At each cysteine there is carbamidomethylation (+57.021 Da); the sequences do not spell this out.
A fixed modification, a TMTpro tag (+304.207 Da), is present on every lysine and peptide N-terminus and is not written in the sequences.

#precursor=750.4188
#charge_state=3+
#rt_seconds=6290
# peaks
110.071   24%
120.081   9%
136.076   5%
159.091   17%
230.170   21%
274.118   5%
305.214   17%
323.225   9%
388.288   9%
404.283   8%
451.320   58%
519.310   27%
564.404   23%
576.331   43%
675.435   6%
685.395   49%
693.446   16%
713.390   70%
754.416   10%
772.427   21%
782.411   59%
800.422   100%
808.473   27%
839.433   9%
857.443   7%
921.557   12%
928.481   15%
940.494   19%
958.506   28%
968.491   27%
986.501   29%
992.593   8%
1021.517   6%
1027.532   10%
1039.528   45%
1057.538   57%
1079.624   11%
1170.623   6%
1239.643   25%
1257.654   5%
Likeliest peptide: VDGHSWALSAIDELK
P(correct): 99%
Chemical formula: C89[13C]14H163N21[15N]4O30
Theoretical neutral mass: 2248.2349 Da
Explained intensity: 86%
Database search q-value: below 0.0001
Peak identities: 800.42 = b5+; 713.39 = b4+; 782.41 = b5-H2O+; 451.32 = y1+; 1057.54 = b7+; 685.40 = a4+; 1039.53 = b7-H2O+; 576.33 = b3+; 986.50 = b6+; 958.51 = a6+; 808.47 = y4+; 968.49 = b6-H2O+; 519.31 = b2+; 1239.64 = b9-H2O+; 110.07 = Imm-H; 564.40 = y2+; 772.43 = a5+; 305.21 = whole tag; 159.09 = Imm-W; 693.45 = y3+; 921.56 = y5+; 1079.62 = y7+; 404.28 = b1+; 992.59 = y6+; 1170.62 = b8+; 675.44 = y3-H2O+; 1257.65 = b9+; 274.12 = int(SW)

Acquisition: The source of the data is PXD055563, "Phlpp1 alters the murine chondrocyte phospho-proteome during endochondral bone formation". Sample origin: Mus musculus. Recorded for this sample: material: chondrocytes; extract: total protein (unenriched); fraction: 06. Digestion was done with trypsin. Instrument | Orbitrap Fusion Lumos.